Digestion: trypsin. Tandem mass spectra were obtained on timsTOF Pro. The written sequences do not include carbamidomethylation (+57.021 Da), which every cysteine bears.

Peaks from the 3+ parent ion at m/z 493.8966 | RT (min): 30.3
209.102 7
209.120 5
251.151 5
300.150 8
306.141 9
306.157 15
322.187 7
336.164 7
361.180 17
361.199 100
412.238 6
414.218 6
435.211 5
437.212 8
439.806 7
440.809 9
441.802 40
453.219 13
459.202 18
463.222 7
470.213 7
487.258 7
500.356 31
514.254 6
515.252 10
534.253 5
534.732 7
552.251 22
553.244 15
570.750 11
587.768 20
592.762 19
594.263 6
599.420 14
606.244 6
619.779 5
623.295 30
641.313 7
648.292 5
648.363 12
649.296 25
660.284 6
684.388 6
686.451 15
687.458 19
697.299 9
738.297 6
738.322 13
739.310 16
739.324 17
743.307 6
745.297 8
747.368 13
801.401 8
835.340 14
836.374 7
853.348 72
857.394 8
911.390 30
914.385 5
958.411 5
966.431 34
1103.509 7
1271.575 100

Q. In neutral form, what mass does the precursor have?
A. The expression (m/z − 1.00728) × 3 evaluates to 1478.668 Da.

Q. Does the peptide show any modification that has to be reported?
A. None.

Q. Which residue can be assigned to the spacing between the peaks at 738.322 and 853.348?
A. Difference 115.026, in line with aspartate (D) (residue mass 115.027).

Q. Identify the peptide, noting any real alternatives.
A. AHPAHLDDFDWR - very high

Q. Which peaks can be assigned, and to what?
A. 209.102 b(2); 251.151 int(HL); 306.157 b(3); 322.187 int(AHL); 361.199 y(2); 437.212 int(AHLD); 459.202 y(3)-NH3; 514.254 b(5); 552.251 y(8)++; 587.768 y(9)++; 623.295 y(4); 649.296 int(PAHLDD); 738.322 y(5); 835.340 y(6)-H2O; 853.348 y(6); 857.394 b(8); 966.431 y(7); 1271.575 y(10)

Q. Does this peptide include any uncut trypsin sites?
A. No site was missed.